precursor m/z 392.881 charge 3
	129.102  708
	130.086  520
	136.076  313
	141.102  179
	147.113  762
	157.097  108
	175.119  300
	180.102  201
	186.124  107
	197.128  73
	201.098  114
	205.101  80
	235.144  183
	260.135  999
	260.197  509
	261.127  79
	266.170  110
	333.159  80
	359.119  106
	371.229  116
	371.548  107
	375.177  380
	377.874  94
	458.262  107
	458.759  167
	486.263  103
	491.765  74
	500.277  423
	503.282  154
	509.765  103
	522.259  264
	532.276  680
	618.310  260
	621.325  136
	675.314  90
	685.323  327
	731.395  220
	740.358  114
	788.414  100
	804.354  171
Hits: {"KLGLM(ox)DNEIK": "90%"}
Molecular formula: C50H89N13O17S
From protein: Tumor necrosis factor receptor superfamily member 10B (TNFRSF10B, O14763)
Protein positions: 360-369
Taxon: Homo sapiens
Stretches of unproven order: K1-M5, N7-E8
Peaks accounted for: y1-H2O = 129.102, y1-NH3 = 130.086, b3-H2O(2+) = 141.102, y1 = 147.113, y2 = 260.197, int. DNE = 359.119, y3-H2O = 371.229, p-CH4SO(3+) = 371.548, y4-NH3 = 486.263, y4 = 503.282, y5 = 618.310

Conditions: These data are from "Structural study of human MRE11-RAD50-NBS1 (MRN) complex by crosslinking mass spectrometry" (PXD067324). Sample origin: Homo sapiens. The digestion used trypsin. Tandem mass spectra were obtained on Orbitrap Exploris 480. Fragments with a clear isotope pattern were recalculated as singly charged ions.